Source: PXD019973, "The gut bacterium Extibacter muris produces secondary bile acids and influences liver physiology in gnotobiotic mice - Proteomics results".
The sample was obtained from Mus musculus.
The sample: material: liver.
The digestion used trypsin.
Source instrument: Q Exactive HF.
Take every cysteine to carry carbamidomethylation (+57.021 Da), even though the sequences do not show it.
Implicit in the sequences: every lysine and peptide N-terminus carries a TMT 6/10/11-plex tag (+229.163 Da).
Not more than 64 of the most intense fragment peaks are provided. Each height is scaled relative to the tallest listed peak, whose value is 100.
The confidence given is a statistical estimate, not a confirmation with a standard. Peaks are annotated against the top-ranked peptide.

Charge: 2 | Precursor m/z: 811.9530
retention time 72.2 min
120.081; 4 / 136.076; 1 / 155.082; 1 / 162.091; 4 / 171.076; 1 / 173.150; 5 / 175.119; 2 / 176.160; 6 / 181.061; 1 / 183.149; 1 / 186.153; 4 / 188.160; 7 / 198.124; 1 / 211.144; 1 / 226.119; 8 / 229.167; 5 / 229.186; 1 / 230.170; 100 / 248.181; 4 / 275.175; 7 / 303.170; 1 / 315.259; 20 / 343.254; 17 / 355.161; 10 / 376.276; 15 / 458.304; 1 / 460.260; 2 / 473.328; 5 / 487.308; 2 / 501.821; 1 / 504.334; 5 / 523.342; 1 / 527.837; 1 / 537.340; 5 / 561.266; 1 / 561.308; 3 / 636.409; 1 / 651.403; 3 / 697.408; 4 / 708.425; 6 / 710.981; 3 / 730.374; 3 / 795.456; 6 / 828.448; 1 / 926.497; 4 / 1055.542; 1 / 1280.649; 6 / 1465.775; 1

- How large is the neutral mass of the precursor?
  1621.891 Da, which is the difference m/z − 1.00728 multiplied by 2.

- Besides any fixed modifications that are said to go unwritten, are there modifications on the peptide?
  Negative.

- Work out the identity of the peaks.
  230.170: cleaved tag, 315.259: a1, 343.254: b1, 376.276: y1, 355.161: PQE internal, 1280.649: y9, 795.456: y5, 708.425: y4, 504.334: y2, 697.408: b4, 926.497: y6, 120.081: imm(F), 651.403: y3, 487.308: y2-NH3, 1055.542: y7, 828.448: b5

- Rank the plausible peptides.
  LPQEMSGFQK, probability 99%